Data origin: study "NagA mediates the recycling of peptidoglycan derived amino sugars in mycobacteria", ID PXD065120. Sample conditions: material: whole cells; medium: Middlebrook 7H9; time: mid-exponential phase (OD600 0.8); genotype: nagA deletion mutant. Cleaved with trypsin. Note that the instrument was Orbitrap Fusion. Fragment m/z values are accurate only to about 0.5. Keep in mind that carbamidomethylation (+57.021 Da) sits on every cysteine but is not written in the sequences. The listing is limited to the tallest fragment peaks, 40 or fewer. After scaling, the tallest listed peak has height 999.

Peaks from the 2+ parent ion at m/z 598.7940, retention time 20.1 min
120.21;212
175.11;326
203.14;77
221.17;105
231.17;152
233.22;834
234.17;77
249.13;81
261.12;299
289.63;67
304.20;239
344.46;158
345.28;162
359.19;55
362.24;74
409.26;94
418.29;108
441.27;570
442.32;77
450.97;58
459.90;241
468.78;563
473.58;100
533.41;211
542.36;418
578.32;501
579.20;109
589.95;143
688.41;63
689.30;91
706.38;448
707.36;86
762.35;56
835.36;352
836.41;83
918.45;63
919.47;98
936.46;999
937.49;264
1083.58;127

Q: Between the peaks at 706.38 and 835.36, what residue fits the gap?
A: Gap 128.98: glutamate (E), residue mass 129.04.

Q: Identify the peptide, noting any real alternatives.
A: LFTEQHHER [confident]

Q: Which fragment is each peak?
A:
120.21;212 imm F
175.11;326 y1
203.14;77 ?
221.17;105 ?
231.17;152 ?
233.22;834 a2
234.17;77 ?
249.13;81 ?
261.12;299 b2
289.63;67 y4++
304.20;239 y2
344.46;158 ?
345.28;162 ?
359.19;55 ?
362.24;74 b3
409.26;94 y6-H2O++
418.29;108 y6++
441.27;570 y3
442.32;77 y3 iso1
450.97;58 ?
459.90;241 y7-H2O++
468.78;563 y7++
473.58;100 ?
533.41;211 y8-H2O++
542.36;418 y8++
578.32;501 y4
579.20;109 y4 iso1
589.95;143 prec-H2O++
688.41;63 y5-H2O
689.30;91 y5-NH3
706.38;448 y5
707.36;86 y5 iso1
762.35;56 ?
835.36;352 y6
836.41;83 y6 iso1
918.45;63 y7-H2O
919.47;98 y7-NH3
936.46;999 y7
937.49;264 y7 iso1
1083.58;127 y8

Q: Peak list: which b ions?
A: b2 and b3.

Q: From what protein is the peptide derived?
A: Polyprenyl synthetase (MSMEG_4240, A0R029), residues 115 to 123; the same sequence is also encoded elsewhere (other genes: 1).